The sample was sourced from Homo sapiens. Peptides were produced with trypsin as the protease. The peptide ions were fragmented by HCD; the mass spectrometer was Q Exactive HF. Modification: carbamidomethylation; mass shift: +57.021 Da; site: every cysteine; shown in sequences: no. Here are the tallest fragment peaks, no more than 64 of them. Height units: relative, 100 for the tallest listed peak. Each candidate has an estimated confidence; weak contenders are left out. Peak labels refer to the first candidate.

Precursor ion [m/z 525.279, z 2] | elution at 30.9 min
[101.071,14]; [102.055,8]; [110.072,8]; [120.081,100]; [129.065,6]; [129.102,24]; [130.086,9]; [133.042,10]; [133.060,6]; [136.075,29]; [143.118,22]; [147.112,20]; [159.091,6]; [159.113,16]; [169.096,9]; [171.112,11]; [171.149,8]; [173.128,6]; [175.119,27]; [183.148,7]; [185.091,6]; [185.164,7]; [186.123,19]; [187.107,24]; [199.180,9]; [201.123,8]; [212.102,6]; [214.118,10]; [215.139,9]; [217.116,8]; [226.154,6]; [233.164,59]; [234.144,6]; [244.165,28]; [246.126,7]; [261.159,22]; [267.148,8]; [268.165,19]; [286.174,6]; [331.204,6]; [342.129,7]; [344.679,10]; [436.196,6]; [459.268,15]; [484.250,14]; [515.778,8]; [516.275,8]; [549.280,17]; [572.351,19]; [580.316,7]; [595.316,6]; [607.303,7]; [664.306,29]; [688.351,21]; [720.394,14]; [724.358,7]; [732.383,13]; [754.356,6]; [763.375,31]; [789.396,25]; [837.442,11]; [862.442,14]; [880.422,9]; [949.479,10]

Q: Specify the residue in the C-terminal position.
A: That is lysine (K).

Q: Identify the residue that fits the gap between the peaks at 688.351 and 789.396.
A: The gap comes to 101.045. The residue that fits is threonine (T), residue mass 101.048.

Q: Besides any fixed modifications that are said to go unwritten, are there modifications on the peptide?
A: No, none to report.

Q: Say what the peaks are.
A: {"147.112": "y1", "234.144": "y2", "688.351": "y6", "344.679": "y6^2", "789.396": "y7", "261.159": "b2", "129.102": "y1-H2O", "130.086": "y1-NH3", "217.116": "y2-NH3", "233.164": "a2", "516.275": "p-H2O^2", "342.129": "int(PED)", "102.055": "imm(E)", "120.081": "imm(F)"}

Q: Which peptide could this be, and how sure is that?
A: FITPEDLSK
Est. probability: 99%

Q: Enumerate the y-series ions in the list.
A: y1, y2, y6 and y7.

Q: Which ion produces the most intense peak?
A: m/z 120.081 corresponds to imm(F), i.e. the immonium ion of phenylalanine.

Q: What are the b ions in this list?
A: b2.

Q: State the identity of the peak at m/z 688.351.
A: The signal at m/z 688.351 corresponds to y6, namely the last 6 residues (PEDLSK), charge 1+.